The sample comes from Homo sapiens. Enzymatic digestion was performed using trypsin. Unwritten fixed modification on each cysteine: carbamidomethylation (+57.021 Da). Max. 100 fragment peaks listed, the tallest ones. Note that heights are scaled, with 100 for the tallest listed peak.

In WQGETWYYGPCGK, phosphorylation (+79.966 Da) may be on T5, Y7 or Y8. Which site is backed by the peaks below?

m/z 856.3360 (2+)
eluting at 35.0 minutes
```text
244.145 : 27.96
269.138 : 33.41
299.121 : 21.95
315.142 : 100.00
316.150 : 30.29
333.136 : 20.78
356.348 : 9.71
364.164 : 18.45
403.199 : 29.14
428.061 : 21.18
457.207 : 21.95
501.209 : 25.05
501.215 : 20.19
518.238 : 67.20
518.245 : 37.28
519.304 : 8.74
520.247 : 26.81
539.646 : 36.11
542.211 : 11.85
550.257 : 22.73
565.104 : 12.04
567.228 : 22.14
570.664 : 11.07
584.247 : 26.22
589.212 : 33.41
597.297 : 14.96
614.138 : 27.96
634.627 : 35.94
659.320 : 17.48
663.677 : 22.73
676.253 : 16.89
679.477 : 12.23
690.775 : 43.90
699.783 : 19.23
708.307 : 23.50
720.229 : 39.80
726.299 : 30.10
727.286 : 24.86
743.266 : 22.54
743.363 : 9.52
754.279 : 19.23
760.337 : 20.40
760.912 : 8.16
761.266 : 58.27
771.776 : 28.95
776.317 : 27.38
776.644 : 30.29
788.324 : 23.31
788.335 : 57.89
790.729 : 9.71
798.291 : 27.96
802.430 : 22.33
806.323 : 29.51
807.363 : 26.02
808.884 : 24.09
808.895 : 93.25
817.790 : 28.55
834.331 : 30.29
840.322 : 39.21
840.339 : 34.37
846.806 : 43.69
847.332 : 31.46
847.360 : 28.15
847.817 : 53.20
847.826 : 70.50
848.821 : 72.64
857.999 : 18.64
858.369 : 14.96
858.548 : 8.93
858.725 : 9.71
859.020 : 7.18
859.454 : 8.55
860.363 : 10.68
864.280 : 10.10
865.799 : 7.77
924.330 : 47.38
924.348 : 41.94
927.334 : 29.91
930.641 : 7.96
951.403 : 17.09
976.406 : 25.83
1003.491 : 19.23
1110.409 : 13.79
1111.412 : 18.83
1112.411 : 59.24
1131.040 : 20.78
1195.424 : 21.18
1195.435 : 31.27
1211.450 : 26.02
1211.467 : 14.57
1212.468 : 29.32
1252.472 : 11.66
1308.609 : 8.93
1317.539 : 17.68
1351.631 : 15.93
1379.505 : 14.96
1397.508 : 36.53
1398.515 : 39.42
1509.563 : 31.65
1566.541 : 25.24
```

A fit to y6 at 761.266 and b7 at 951.403 is obtained with Y8 and not with Y7. Modification at Y8 explains y6 at 761.266, b6 at 788.335 and y7 at 924.330; modification at T5 does not. The site of modification is Y8; the peptide is WQGETWYY(ph)GPCGK.

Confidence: very high
Assignments: 315.142 b2, 364.164 y3, 501.209 b4, 501.215 y5-NH3, 518.238 y5, 584.247 b5-H2O, 760.337 a6, 761.266 y6, 788.335 b6, 847.332 precursor-H2O++, 847.817 precursor-NH3++, 924.330 y7, 951.403 b7, 1110.409 y8, 1111.412 y8 isotope, 1211.467 y9, 1379.505 y11-H2O, 1397.508 y11, 1398.515 y11 isotope